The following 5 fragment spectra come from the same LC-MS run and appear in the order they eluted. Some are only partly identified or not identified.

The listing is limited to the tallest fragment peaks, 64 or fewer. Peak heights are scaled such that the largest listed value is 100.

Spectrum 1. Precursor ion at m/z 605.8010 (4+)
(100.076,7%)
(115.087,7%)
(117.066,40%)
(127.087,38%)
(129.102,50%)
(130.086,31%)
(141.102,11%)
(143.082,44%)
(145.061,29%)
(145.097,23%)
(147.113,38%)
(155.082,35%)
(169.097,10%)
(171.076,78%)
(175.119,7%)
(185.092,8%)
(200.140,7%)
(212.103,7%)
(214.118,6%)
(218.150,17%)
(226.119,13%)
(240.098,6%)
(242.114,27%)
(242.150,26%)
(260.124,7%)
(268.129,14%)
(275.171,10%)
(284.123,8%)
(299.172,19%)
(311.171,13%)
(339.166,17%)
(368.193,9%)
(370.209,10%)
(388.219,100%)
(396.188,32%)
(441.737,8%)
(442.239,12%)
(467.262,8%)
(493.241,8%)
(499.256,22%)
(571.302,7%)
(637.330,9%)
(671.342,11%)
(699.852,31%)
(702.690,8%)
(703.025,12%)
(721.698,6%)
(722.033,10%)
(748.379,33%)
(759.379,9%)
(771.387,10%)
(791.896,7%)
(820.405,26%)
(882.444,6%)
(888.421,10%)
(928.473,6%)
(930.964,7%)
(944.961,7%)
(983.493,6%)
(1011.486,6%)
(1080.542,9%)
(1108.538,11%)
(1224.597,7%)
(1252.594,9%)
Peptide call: GSP(ox)GPAGP(ox)KGSPGEAGRP(ox)GEAGLP(ox)GAK
Match confidence: 0.45
Also possible: GSP(ox)GP(ox)AGPKGSPGEAGRP(ox)GEAGLP(ox)GAK (0.30)
Too few site-determining ions to place the modification firmly.
Fragment matches (best match):
147.113  y1
218.150  y2
275.171  y3
388.219  y4
928.473  y10
571.302  y12++
671.342  y14++
699.852  y15++
748.379  y16++
499.256  y16+++
791.896  y17++
820.405  y18++
702.690  y23+++
721.698  y24+++
759.379  y25+++
145.061  b2
129.102  y1-H2O
130.086  y1-NH3
200.140  y2-H2O
370.209  y4-H2O
240.098  b3-H2O
117.066  a2
226.119  GPA internal
242.114  AGP(ox) internal
242.150  AGL internal
268.129  P(ox)GP internal
284.123  PGE internal
299.172  GP(ox)K internal
339.166  P(ox)GPA internal
396.188  P(ox)GPAG internal
467.262  PAGP(ox)K internal
703.025  y23+++ iso1
722.033  y24+++ iso1

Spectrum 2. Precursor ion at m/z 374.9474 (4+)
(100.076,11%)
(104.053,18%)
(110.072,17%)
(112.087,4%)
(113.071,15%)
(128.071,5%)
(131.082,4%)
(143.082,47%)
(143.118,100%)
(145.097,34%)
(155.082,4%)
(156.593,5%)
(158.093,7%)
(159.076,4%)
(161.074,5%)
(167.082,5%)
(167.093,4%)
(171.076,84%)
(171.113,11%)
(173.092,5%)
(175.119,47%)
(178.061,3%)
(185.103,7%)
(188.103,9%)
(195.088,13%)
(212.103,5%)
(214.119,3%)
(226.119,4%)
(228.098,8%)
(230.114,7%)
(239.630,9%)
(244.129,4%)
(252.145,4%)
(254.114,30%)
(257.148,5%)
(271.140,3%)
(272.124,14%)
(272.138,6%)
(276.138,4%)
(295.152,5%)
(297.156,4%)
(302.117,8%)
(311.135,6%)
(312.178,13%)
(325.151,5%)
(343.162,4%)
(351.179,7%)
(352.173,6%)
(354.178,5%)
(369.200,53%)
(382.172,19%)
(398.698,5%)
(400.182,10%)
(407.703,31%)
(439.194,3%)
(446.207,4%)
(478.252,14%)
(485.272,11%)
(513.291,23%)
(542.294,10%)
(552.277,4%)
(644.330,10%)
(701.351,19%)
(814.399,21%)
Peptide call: GLP(ox)GTAGLP(ox)GM(ox)KGHR
Match confidence: 0.70
Also possible: -
Fragment matches:
175.119  y1
312.178  y2
156.593  y2++
369.200  y3
185.103  y3++
644.330  y5
701.351  y6
351.179  y6++
814.399  y7
407.703  y7++
272.138  y7+++
171.113  b2
158.093  y1-NH3
295.152  y2-NH3
352.173  y3-NH3
552.277  b7-H2O
143.118  a2
131.082  GT-CO internal
143.082  P(ox)G-CO internal
145.097  TA-CO internal
155.082  TA-H2O internal
159.076  GT internal
167.093  GH-CO internal
171.076  P(ox)G internal
173.092  TA internal
195.088  GH internal
212.103  GTA-H2O internal
230.114  GTA internal
254.114  P(ox)GT-H2O internal
272.124  P(ox)GT internal
276.138  M(ox)K internal
343.162  P(ox)GTA internal
400.182  P(ox)GTAG internal
446.207  P(ox)GM(ox)K internal
104.053  imm(M)
110.072  imm(H)
112.087  imm(R-NH3)

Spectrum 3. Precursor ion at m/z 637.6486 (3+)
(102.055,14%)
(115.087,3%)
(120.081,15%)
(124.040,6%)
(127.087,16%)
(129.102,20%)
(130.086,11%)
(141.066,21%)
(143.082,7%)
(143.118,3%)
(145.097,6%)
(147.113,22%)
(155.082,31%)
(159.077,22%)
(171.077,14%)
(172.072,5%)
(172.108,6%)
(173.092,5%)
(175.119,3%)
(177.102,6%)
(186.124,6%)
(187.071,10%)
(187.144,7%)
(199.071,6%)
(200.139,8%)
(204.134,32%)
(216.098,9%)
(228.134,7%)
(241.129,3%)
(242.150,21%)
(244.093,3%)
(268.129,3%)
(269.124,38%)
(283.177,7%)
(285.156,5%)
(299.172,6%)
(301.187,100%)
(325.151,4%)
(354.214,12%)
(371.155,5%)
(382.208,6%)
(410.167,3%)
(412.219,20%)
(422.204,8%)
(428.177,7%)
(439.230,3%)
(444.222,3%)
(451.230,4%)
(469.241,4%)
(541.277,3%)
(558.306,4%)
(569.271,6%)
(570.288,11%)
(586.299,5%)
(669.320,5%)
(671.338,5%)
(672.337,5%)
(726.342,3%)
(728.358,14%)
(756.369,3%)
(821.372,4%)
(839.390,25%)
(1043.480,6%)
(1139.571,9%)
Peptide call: GEPGNIGFP(ox)GP(ox)KGPTGDPGK
Match confidence: 0.40
Also possible: -
Fragment matches:
147.113  y1
204.134  y2
301.187  y3
671.338  y7
728.358  y8
1139.571  y12
570.288  y12++
672.337  y14++
187.071  b2
129.102  y1-H2O
130.086  y1-NH3
186.124  y2-H2O
283.177  y3-H2O
159.077  a2
269.124  PGN internal
285.156  GNI internal
299.172  GP(ox)K internal
371.155  PTGD internal
382.208  PGNI internal
412.219  P(ox)GP(ox)K internal
439.230  PGNIG internal
469.241  P(ox)GP(ox)KG internal
586.299  PGNIGF internal
102.055  imm(E)
120.081  imm(F)

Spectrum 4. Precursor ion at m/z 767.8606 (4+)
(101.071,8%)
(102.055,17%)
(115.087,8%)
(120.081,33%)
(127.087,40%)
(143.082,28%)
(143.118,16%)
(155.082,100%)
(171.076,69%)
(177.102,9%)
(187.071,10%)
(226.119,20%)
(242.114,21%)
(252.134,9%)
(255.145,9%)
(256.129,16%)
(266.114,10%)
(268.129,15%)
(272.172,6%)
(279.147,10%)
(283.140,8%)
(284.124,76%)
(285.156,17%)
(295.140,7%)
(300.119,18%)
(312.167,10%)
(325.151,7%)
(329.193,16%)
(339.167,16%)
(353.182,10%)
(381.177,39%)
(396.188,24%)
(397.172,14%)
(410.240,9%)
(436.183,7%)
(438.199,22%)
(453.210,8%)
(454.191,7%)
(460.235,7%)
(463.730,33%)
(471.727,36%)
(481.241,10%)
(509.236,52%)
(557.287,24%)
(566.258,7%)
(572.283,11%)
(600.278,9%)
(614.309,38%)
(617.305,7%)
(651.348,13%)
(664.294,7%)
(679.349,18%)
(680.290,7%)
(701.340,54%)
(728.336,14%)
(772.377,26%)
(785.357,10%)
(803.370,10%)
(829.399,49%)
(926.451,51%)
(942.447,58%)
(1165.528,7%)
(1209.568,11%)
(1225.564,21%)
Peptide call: GLP(ox)GPP(ox)GAP(ox)GPQGFQGPPGEPGEP(ox)GASGPMGPR
Match confidence: 0.15
Also possible: GLP(ox)GPP(ox)GAP(ox)GPQGFQGPPGEP(ox)GEPGASGPMGPR (0.10)
Too few site-determining ions to place the modification firmly.
Fragment matches (best match):
272.172  y2
329.193  y3
460.235  y4
557.287  y5
279.147  y5++
614.309  y6
701.340  y7
772.377  y8
829.399  y9
942.447  y10
471.727  y10++
1225.564  y13
803.370  y17++
255.145  y2-NH3
312.167  y3-NH3
143.118  a2
242.114  P(ox)GA internal
252.134  GPP internal
266.114  PGE-H2O internal
268.129  P(ox)GP internal
283.140  GPQ internal
284.124  PGE internal
300.119  GEP(ox) internal
325.151  GPP(ox)G internal
339.167  PP(ox)GA internal
381.177  P(ox)GPP(ox) internal
396.188  P(ox)GPQ internal
397.172  PGEP(ox) internal
438.199  P(ox)GPP(ox)G internal
453.210  P(ox)GPQG internal
454.191  PGEP(ox)G internal
509.236  P(ox)GPP(ox)GA internal
600.278  P(ox)GPQGF internal
101.071  imm(Q)
102.055  imm(E)
120.081  imm(F)

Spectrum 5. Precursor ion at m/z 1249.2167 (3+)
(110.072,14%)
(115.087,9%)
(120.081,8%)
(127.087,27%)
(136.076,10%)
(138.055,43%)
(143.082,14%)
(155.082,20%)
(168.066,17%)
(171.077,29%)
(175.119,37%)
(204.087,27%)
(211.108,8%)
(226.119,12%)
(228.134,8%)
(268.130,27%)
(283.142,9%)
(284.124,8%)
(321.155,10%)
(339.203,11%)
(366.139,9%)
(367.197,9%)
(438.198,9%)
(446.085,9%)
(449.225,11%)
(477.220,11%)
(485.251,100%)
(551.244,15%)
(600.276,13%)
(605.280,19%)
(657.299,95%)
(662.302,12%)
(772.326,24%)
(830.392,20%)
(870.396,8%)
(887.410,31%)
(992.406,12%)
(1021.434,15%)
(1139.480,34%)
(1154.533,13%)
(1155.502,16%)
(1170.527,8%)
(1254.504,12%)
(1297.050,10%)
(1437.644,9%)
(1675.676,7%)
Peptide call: GPQGHQGPAGPP(ox)GP(ox)P(ox)GP(ox)PGP(ox)PGVSGGGYDFGYDGDFYR
Match confidence: 0.15
Also possible: GPQGHQGPAGP(ox)PGP(ox)P(ox)GPP(ox)GP(ox)PGVSGGGYDFGYDGDFYR (0.15); GPQGHQGPAGP(ox)PGP(ox)P(ox)GP(ox)PGPP(ox)GVSGGGYDFGYDGDFYR (0.15); GPQGHQGPAGP(ox)P(ox)GPP(ox)GP(ox)PGP(ox)PGVSGGGYDFGYDGDFYR (0.10)
Too few site-determining ions to place the modification firmly.
Fragment matches (best match):
175.119  y1
485.251  y3
600.276  y4
657.299  y5
772.326  y6
992.406  y8
1139.480  y9
1254.504  y10
1675.676  y15
1021.434  y19++
155.082  b2
283.142  b3
477.220  b5
605.280  b6
662.302  b7
830.392  b9
887.410  b10
1154.533  b13
1437.644  b16
321.155  y2-NH3
127.087  a2
449.225  a5
143.082  P(ox)G-CO internal
171.077  P(ox)G internal
211.108  PP(ox) internal
226.119  PQ internal
268.130  GPP(ox) internal
284.124  P(ox)GP(ox) internal
367.197  P(ox)PGV internal
438.198  P(ox)GP(ox)PG internal
551.244  PP(ox)GP(ox)P(ox)G internal
110.072  imm(H)
120.081  imm(F)
136.076  imm(Y)

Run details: organism=Homo sapiens. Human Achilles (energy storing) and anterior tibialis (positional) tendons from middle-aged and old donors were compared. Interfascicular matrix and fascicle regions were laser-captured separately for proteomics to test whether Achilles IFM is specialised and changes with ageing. Laser capture microdissection of IFM or fascicle from 8 µm longitudinal sections, in-solution tryptic digestion, nanoLC (Ultimate 3000) on Q Exactive Orbitrap MS/MS. Digestion enzyme: trypsin. What were the spectra measured on? Q Exactive.